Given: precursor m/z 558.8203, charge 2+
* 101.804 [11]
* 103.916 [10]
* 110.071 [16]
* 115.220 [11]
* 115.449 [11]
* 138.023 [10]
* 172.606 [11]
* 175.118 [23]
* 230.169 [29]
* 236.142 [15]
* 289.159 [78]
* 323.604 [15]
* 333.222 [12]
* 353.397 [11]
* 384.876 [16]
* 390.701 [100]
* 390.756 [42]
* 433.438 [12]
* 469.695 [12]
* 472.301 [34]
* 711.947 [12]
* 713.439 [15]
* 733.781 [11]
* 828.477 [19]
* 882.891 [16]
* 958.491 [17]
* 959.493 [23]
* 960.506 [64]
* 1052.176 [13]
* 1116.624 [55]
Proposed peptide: K(+229.16)NIQDNR
How sure: leaning, 65%
Competing matches: none
Annotated peaks: 175.118 is y1, 230.169 is tag ion, 289.159 is y2, 472.301 is b2, 713.439 is b4, 828.477 is b5, 1116.624 is precursor

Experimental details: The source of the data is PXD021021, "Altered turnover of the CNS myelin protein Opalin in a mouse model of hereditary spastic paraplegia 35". Organism: Mus musculus. Sample details: material: brain myelin; mixed conditions: wild type and FA2H knockout at 6, 13 and 17 months. Digested with trypsin. The peptides were measured on LTQ Orbitrap Velos. Fragment m/z values are singly charged equivalents where a charge could be assigned, and as recorded otherwise.